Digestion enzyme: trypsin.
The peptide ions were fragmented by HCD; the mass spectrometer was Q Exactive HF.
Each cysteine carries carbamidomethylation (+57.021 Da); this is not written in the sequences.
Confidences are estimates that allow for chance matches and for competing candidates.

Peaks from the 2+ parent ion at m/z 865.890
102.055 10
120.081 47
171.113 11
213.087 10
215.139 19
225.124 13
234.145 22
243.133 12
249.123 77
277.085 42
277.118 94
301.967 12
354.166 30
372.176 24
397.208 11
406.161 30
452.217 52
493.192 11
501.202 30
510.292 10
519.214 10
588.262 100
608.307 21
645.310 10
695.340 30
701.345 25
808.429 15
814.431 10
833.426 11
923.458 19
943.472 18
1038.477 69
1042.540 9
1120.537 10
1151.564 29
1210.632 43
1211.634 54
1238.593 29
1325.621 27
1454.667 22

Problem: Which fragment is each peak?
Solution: 102.055 imm. E | 120.081 imm. F | 234.145 y2 | 249.123 a2 | 277.118 b2 | 406.161 b3 | 452.217 y4 | 493.192 b4 | 608.307 y6 | 695.340 y7 | 808.429 y8 | 923.458 y9 | 1038.477 y10 | 1151.564 y11 | 1238.593 y12 | 1325.621 y13 | 1454.667 y14

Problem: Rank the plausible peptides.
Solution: FEESSIDDLSGVSMSK
Confidence: 0.99
Probably co-isolated: ELEM[Oxidation]PAVEILPDNDK, charge 2, m/z 864.93; its peaks: 243.133 b2 | 372.176 b3 | 519.214 b4 | 588.262 y5 | 701.345 y6 | 814.431 y7 | 943.472 y8 | 1042.540 y9 | 1210.632 y11